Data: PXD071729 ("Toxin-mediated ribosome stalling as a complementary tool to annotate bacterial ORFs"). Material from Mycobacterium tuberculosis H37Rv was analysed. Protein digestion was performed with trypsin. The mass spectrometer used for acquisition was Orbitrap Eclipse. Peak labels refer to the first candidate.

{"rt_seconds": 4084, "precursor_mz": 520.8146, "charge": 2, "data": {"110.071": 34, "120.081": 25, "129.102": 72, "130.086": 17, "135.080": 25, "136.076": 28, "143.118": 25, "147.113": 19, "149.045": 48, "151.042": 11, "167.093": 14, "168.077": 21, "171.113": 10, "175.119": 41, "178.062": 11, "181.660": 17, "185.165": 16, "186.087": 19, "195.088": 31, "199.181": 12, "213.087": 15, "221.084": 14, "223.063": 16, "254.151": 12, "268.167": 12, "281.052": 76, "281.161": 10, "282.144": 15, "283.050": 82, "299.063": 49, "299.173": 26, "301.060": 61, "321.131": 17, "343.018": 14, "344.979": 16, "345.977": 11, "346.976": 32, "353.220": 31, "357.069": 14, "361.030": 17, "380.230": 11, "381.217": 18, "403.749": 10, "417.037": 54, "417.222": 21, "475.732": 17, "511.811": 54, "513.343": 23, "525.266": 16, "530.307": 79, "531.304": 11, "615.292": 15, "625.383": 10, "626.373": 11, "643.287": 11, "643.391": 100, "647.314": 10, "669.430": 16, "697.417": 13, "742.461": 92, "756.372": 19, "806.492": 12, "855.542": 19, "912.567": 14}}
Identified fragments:
b2-18	168.08
y1	175.12
b2	186.09
b3-18	281.16
b3-17	282.14
b3	299.17
b4-18	380.23
b4-17	381.22
y3	417.22
parent-18^2+	511.81
y4	530.31
y5	643.39
y6	742.46
y7	855.54
y8	912.57
First choice: QGIVLLQNR (high, 99%)
Molecular formula: C45H81N15O13; Calculated mass: 1039.6138 Da; Explained intensity: 32%; Backbone bonds with an ion: 7 of 8; From protein: Probable beta-glucosidase BglS (Gentiobiase) (Cellobiase) (Beta-D-glucoside glucohydrolase) (bglS, O07430)
Another precursor seems to contribute: GHYEGVLHGVPIGVK [z=3] - y1 147.11, b2 195.09, y5 513.34, b6 643.29, y7 669.43, b7 756.37, y8 806.49